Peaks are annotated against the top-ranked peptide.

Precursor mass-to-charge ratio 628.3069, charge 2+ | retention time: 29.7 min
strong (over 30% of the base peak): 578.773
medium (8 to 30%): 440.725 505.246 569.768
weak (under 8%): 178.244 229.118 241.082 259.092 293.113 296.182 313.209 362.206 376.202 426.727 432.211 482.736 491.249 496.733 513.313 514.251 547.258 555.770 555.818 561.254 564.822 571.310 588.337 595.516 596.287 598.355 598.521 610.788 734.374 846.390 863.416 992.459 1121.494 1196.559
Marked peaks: b2 at 313.21, b4 at 588.34, b5^2 at 376.20, b6^2 at 440.73, b7^2 at 505.25, b8^2 at 569.77, y2-H2O at 229.12, b2-NH3 at 296.18, b4-NH3 at 571.31, b5-NH3 at 734.37, b6-NH3 at 863.42, b6-NH3^2 at 432.21, b7-NH3 at 992.46, b7-NH3^2 at 496.73, b8-NH3 at 1121.49, b8-NH3^2 at 561.25, EE-H2O internal at 241.08, EE internal at 259.09, YE internal at 293.11
Best match: RRFQYEEEV [confident, 99%]
Modifications: none; Molecular formula: C55H82N16O18; Monoisotopic mass: 1254.5993 Da; Intensity explained: 46%; Bonds covered: 6 of 8; Protein's organism: Homo sapiens

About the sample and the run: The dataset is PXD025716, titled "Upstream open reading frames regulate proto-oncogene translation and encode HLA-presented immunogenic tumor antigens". Origin (species): Homo sapiens. Sample details: material: CD34-enriched hematopoietic progenitor cells from mobilized blood; clinical group: benign (no hematological malignancy); extract: HLA class I peptides (W6/32 immunoaffinity); method: nano-LC-MS/MS, Orbitrap Fusion Lumos, CID, positive. Protease digestion: not performed. Method used for fragmentation: CID.